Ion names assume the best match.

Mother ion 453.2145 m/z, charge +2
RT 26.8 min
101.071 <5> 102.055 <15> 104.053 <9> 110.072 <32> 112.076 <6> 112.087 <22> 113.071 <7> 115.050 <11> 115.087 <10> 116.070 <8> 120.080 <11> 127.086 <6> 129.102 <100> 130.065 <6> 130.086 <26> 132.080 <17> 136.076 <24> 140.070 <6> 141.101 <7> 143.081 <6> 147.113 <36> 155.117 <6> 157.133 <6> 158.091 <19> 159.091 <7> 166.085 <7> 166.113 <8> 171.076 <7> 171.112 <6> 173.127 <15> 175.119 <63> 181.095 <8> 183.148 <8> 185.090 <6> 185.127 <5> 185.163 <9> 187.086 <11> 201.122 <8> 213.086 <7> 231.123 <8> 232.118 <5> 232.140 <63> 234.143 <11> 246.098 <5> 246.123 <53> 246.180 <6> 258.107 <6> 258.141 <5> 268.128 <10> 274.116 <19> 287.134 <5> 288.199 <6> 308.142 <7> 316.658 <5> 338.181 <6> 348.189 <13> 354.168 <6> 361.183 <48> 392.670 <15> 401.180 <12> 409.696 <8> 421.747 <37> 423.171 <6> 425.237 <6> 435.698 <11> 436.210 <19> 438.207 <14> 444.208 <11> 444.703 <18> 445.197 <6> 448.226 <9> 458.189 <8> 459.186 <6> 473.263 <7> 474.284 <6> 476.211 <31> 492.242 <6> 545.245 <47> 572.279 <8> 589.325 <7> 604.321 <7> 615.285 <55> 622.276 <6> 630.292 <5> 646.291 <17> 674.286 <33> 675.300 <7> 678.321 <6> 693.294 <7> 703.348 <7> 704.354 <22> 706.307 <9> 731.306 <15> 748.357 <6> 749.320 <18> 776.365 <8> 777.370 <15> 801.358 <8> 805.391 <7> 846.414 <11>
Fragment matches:
102.06	immonium E
112.09	immonium R-NH3
158.09	y1-NH3+
159.09	immonium W
175.12	y1+
232.14	y2+
246.12	a2+
274.12	b2+
308.14	y5-NH3++
316.66	y5++
361.18	y3+
401.18	y6-NH3++
409.70	y6++
444.21	prec-H2O++
444.70	prec-NH3++
459.19	y4-NH3+
476.21	y4+
545.25	b4+
615.29	y5-NH3+
646.29	a5+
674.29	b5+
731.31	b6+
801.36	y6-NH3+
Proposed peptides:
  SWRDEGR - firm, 99%
Calculated mass: 904.4151 Da; Explained intensity: 41%; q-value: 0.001; Source protein: Pre-B-cell leukemia transcription factor-interacting protein 1 (Pbxip1, Q3TVI8); Location: 505-511; Protein's organism: Mus musculus; Neutral mass: 904.414 Da

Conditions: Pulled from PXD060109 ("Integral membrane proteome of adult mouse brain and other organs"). organism=Mus musculus. Proteins were proteolysed with trypsin.